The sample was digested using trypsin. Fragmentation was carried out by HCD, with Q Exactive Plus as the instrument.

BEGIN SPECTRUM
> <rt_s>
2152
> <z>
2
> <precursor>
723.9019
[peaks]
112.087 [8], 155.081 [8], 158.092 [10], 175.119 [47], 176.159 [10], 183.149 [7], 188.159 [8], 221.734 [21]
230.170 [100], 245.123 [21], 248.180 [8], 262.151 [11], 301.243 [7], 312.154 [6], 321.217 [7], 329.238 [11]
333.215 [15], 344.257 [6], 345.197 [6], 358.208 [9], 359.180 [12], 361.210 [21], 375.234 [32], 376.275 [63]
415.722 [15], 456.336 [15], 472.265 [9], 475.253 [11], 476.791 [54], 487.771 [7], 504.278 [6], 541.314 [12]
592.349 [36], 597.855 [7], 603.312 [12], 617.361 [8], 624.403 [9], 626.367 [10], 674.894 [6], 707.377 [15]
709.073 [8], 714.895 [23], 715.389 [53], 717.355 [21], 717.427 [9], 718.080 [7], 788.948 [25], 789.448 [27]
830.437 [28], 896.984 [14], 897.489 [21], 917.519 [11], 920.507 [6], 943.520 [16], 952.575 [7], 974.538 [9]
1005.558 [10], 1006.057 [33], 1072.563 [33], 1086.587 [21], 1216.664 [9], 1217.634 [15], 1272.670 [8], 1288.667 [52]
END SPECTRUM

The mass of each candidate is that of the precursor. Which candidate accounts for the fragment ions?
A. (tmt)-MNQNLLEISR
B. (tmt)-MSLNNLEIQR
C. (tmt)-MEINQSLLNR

A - (tmt)-MNQNLLEISR. b and y ions matched in the spectrum: 14 for A, 4 for B and 4 for C.

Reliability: 0.99
Annotation: 112.09 imm. R-NH3, 158.09 y1-NH3, 175.12 y1, 230.17 intact tag, 245.12 y2-NH3, 262.15 y2, 333.22 a1, 358.21 y3-NH3, 361.21 b1, 375.23 y3, 475.25 b2, 504.28 y4, 603.31 b3, 617.36 y5, 714.90 p-H2O++, 715.39 p-NH3++, 717.36 b4, 830.44 b5, 943.52 b6, 1072.56 b7, 1086.59 y9, 1272.67 b9